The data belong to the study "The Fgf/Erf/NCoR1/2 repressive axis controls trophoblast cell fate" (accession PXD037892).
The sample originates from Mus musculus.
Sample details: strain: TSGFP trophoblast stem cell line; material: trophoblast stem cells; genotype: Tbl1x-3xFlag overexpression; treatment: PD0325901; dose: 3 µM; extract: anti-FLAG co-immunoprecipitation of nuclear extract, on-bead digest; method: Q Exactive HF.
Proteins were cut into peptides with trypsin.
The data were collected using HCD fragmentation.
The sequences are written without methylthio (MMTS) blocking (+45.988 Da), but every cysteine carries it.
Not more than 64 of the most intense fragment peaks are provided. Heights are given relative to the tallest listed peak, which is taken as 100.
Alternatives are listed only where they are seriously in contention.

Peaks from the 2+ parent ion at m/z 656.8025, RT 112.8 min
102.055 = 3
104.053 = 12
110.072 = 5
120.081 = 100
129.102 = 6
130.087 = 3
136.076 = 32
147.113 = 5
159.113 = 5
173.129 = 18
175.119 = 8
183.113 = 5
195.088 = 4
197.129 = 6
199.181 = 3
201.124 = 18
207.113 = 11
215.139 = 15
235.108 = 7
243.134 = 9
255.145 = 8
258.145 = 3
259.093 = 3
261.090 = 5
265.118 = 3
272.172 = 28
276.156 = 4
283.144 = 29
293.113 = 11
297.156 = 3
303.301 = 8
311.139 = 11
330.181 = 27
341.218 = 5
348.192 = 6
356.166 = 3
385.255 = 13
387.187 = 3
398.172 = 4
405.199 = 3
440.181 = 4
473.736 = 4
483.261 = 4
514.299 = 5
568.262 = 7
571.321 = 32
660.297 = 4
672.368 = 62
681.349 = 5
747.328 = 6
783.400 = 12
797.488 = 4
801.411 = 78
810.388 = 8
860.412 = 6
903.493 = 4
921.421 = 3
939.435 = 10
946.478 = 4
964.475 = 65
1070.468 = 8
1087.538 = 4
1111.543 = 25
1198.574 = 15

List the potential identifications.
ELMEELYEEK [99%]

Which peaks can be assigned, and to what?
102.055 → a1
104.053 → immonium M
129.102 → y1-H2O
130.087 → y1-NH3
136.076 → immonium Y
147.113 → y1
215.139 → a2
243.134 → b2
258.145 → y2-H2O
276.156 → y2
356.166 → b3-H2O
387.187 → y3-H2O
405.199 → y3
568.262 → y4
681.349 → y5
810.388 → y6
921.421 → y7-H2O
939.435 → y7
1070.468 → y8